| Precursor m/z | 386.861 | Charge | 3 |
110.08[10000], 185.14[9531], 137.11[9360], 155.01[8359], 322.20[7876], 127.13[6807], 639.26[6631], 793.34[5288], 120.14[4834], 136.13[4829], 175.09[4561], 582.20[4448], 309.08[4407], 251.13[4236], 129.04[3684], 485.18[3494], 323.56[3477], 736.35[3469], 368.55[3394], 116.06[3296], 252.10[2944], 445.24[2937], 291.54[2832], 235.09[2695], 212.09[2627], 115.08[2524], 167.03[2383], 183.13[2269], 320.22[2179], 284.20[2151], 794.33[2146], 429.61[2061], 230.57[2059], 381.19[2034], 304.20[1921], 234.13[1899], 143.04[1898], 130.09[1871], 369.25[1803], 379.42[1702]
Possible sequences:
- GGPGPGPGPYHR(+10), very strong
Elemental formula: C45[13C]6H73N13[15N]4O14
Bonds covered: 9 of 11
Protein match: Serine/threonine-protein phosphatase 1 regulatory subunit 10 (PPP1R10, Q96QC0)
Protein positions: 694-705
Protein's organism: Homo sapiens
Measured neutral mass: 1157.561 Da
Order not shown by the fragments: G4-P5
Ions assigned: y1 185.14; y2 322.20; y3 485.18; y4 582.20; y4^2 291.54; y5 639.26; y5^2 320.22; y6 736.35; y6^2 368.55; y7 793.34; b2 115.08; b3 212.09; y1-18 167.03; y2-18 304.20; prec-18^3 381.19; imm H 110.08; imm Y 136.13; y7 isotope 794.33

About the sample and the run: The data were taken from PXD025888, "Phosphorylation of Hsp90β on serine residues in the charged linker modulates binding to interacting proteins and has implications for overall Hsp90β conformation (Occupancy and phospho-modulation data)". Origin (species): Homo sapiens. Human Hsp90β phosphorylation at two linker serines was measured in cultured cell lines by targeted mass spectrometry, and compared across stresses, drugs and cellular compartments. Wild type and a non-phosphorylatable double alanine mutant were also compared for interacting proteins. Measured on Orbitrap Fusion. Fragments were measured at unit resolution, so match them within 0.5 m/z.